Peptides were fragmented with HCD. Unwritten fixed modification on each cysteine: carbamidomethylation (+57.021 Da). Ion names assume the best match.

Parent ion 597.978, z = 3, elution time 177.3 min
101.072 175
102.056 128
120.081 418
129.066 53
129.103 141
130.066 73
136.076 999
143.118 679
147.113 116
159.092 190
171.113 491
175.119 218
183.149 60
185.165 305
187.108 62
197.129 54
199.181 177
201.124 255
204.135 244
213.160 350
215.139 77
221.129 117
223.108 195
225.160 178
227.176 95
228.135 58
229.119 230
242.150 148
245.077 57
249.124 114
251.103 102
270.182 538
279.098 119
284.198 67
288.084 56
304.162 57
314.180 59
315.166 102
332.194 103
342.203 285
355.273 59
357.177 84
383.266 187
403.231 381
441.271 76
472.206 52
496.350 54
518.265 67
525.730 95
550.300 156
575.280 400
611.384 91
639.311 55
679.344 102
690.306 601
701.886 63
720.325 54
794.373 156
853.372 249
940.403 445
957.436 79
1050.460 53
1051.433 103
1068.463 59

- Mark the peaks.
  147.113 [y1], 204.135 [y2], 332.194 [y3], 403.231 [y4], 575.280 [y6], 690.306 [y7], 853.372 [y8], 940.403 [y9], 1068.463 [y10], 171.113 [b2], 270.182 [b3], 383.266 [b4], 496.350 [b5], 611.384 [b6], 129.103 [y1-H2O], 187.108 [y2-NH3], 315.166 [y3-NH3], 1050.460 [y10-H2O], 1051.433 [y10-NH3], 525.730 [y10-H2O(2+)], 143.118 [a2], 355.273 [a4], 185.165 [internal LV-CO], 199.181 [internal LL-CO], 201.124 [internal LD-CO], 213.160 [internal LV], 223.108 [internal SY-CO], 227.176 [internal LL], 229.119 [internal LD], 242.150 [internal LQ], 251.103 [internal SY], 279.098 [internal YD], 288.084 [internal DGD], 342.203 [internal LLD], 357.177 [internal DLQ], 441.271 [internal VLLD], 101.072 [imm. Q], 136.076 [imm. Y]

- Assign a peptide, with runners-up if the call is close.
  GLVLLDLQSYDGDAQGK [0.99]

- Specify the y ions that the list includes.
  y1, y2, y3, y4, y6, y7, y8, y9 and y10.

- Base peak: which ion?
  m/z 136.076 is assigned as imm. Y, that is, the immonium ion of tyrosine.

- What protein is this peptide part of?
  Spermine synthase (SMS, P52788), residues 67 to 83.